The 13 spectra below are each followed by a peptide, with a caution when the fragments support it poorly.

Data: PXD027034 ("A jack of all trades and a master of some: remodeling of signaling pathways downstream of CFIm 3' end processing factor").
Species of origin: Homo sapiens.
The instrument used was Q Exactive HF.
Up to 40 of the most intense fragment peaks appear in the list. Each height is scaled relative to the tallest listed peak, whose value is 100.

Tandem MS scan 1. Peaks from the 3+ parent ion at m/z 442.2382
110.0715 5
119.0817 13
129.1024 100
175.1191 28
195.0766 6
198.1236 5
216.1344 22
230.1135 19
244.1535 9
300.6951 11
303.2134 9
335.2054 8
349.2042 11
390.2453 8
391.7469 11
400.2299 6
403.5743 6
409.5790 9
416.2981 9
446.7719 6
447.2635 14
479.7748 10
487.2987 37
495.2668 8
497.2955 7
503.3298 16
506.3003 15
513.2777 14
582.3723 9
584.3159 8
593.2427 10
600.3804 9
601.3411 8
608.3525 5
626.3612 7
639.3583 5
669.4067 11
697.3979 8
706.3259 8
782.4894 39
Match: SKTQLS[Phospho]PSIKR, probability 99%
Annotation:
y1: 175.1191
b2-18: 198.1236
b2: 216.1344
y5^2: 300.6951
y2: 303.2134
y6-98^2: 335.2054
y7-98^2: 391.7469
precursor-98^3: 409.5790
y3: 416.2981
y4: 503.3298
y9-98^2: 506.3003
y5-18: 582.3723
y5: 600.3804
y6-98: 669.4067
y7-98: 782.4894

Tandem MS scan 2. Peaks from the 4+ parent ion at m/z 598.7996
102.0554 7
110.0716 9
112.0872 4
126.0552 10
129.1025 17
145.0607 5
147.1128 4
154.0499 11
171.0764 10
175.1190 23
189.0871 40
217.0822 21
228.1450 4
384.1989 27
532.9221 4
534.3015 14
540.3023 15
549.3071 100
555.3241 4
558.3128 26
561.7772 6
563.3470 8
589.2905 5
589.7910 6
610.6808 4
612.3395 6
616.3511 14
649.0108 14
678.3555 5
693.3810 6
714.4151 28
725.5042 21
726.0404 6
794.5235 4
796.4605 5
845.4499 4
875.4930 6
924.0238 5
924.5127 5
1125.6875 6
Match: unknown

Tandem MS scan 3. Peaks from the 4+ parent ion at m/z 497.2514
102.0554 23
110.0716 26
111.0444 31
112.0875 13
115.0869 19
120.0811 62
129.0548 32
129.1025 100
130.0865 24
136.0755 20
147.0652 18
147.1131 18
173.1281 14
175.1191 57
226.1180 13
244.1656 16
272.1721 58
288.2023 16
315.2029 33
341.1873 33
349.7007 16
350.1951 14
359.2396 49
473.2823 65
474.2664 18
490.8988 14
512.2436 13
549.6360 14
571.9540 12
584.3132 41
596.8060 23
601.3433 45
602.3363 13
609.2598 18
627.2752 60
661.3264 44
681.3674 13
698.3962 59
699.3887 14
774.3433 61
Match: no reliable match

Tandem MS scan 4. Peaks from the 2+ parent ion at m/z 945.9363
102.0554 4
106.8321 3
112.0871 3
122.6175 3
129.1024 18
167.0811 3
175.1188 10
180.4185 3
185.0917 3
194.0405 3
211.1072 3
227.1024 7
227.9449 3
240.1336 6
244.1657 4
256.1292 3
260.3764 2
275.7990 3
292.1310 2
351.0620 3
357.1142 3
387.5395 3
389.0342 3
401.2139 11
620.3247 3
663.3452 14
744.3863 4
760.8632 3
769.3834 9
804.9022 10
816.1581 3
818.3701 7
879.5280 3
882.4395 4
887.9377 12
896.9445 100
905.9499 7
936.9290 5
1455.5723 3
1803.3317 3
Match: unassigned

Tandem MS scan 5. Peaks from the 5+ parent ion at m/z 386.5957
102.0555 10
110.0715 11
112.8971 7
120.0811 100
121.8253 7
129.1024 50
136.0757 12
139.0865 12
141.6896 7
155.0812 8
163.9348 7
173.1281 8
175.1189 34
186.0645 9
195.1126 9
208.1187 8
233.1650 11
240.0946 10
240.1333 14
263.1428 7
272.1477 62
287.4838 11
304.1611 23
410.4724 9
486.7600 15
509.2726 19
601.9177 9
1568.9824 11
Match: unidentified

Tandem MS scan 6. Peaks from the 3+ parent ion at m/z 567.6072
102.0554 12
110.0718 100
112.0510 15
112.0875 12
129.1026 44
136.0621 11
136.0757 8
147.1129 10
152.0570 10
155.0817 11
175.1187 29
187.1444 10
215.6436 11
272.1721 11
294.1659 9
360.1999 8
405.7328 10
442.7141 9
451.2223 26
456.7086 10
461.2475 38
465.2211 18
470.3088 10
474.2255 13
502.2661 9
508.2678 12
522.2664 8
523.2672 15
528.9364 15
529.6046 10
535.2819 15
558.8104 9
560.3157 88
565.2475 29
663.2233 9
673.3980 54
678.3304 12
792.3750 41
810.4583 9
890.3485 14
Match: unidentified

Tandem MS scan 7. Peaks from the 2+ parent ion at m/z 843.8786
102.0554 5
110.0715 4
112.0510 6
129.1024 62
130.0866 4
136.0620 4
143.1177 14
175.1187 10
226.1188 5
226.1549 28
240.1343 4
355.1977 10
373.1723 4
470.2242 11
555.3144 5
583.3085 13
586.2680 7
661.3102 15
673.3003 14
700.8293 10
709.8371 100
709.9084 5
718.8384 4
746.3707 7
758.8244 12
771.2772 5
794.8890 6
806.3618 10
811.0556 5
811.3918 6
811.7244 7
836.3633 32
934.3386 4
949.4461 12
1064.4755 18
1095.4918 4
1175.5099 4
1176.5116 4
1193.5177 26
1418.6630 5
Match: AVPKEDIYS[Phospho]GGGGGGSR, probability 80% / AVPKEDIYSGGGGGGS[Phospho]R, probability 20%
Localization is not certain.
Annotation under the best match:
immonium E: 102.0554
a2: 143.1177
y1: 175.1187
PK internal: 226.1549
PKE internal: 355.1977
KED internal: 373.1723
PKED internal: 470.2242
PKEDI internal: 583.3085
y8-18: 586.2680
y14-98^2: 661.3102
y9-98: 673.3003
y15-98^2: 709.8371
PKEDIY internal: 746.3707
y15^2: 758.8244
y9: 771.2772
precursor-98^2: 794.8890
y10-98: 836.3633
y10: 934.3386
y11-98: 949.4461
y12-98: 1064.4755
y13-98: 1193.5177
y15-98: 1418.6630

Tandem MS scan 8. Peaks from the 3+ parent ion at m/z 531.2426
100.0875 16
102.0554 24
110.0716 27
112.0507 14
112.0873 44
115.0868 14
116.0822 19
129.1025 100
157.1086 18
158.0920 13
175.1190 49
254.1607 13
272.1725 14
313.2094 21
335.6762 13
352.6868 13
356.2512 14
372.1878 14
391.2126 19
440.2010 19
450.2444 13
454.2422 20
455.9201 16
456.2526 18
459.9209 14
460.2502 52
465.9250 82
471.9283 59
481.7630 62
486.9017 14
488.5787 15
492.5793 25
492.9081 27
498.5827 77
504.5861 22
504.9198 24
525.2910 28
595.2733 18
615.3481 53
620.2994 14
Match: unassigned

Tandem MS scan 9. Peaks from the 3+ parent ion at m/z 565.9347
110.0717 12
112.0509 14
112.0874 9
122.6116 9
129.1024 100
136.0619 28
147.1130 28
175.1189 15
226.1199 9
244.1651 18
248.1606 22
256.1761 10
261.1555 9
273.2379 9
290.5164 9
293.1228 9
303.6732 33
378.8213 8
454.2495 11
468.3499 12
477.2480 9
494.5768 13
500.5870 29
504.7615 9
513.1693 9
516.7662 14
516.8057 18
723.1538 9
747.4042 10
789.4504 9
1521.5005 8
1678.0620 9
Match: none found

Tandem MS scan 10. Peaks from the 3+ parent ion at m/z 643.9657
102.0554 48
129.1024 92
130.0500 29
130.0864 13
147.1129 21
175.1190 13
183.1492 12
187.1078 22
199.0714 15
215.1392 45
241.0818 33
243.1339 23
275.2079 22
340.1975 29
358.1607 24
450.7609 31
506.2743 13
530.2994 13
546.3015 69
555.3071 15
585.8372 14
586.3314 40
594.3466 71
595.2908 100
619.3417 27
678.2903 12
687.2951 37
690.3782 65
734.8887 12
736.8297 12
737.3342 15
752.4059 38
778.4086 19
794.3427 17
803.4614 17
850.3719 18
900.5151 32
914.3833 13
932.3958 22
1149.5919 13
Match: no confident match

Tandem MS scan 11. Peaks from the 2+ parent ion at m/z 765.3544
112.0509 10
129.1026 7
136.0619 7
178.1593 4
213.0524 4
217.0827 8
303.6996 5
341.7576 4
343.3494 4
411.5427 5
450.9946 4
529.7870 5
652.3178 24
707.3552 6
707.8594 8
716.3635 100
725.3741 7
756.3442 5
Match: no reliable match

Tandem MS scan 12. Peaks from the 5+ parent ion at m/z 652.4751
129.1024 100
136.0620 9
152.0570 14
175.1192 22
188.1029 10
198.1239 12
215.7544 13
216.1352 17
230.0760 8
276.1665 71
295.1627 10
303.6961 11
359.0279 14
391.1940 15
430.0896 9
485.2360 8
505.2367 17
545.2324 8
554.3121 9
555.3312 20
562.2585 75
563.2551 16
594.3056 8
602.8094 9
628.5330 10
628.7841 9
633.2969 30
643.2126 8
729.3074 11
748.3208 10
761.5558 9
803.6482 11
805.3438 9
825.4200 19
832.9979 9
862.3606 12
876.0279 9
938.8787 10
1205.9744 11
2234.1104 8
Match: no confident match

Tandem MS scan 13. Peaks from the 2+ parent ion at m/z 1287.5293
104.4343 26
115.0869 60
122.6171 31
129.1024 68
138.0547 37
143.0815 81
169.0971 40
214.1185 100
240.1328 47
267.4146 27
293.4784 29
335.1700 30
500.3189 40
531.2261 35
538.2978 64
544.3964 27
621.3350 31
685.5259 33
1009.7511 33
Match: unknown